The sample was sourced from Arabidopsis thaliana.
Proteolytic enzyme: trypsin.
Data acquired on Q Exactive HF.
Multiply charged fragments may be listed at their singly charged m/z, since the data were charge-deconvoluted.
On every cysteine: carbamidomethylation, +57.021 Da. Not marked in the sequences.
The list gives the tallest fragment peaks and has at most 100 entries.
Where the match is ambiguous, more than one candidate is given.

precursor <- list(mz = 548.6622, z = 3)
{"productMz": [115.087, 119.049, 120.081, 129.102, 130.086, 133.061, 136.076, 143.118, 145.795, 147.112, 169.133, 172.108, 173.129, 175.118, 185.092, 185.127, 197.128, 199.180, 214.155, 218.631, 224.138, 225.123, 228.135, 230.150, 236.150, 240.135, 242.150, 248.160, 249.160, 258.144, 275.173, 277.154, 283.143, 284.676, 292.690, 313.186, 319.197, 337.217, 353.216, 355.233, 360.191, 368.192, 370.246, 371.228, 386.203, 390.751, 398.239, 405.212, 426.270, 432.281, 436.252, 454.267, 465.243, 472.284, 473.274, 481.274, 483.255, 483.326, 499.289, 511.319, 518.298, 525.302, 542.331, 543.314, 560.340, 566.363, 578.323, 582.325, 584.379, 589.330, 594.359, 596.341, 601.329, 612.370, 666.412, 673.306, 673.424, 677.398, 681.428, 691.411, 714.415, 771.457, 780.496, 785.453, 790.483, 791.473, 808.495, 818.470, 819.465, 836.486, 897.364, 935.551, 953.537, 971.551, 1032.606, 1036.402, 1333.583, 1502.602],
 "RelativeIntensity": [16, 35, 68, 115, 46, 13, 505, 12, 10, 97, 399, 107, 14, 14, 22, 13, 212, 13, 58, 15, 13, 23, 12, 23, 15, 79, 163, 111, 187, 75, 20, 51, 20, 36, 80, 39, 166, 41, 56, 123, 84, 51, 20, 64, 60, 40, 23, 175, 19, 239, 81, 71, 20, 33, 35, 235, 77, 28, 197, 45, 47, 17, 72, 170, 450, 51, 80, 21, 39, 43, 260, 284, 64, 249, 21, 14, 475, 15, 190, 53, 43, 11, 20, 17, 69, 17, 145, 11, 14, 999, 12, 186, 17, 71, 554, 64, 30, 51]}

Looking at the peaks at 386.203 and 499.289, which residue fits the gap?
The gap is 113.086, which matches leucine or isoleucine (L/I), residue mass 113.084.

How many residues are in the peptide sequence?
Peptide length = 14 residues.

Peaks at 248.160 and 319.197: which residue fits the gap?
Taking the difference yields 71.037, in agreement with alanine (A), residue mass 71.037.

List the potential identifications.
EKQLLPVYIQIATK
Match probability: 99%

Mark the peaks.
y1 at 147.112, y2 at 248.160, y3 at 319.197, y4 at 432.281, y5 at 560.340, y6 at 673.424, y6(2+) at 337.217, y7 at 836.486, y8 at 935.551, y9 at 1032.606, b2 at 258.144, b3 at 386.203, b4 at 499.289, b5 at 612.370, b7 at 808.495, b8 at 971.551, y1-H2O at 129.102, y1-NH3 at 130.086, y5-H2O at 542.331, y5-NH3 at 543.314, y7-H2O at 818.470, y7-NH3 at 819.465, b2-H2O at 240.135, b3-H2O at 368.192, b3-NH3(2+) at 185.092, b4-H2O at 481.274, b5-H2O at 594.359, b6-H2O at 691.411, b7-H2O at 790.483, b7-NH3 at 791.473, b8-H2O at 953.537, a2 at 230.150, a5 at 584.379, a7 at 780.496, int PV-CO at 169.133, int IA at 185.127, int PV at 197.128, int QL-CO at 214.155, int QL at 242.150, int YI-CO at 249.160, int YI at 277.154, int QIA at 313.186, int QLL at 355.233, int PVY at 360.191, int KQL at 370.246, int YIQ at 405.212, int IQIA at 426.270, int LPVY at 473.274, int KQLL at 483.326, int YIQI at 518.298, int PVYIQ at 601.329, int PVYIQI at 714.415, Y immonium at 136.076

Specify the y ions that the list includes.
y1, y2, y3, y4, y5, y6, y7, y8 and y9.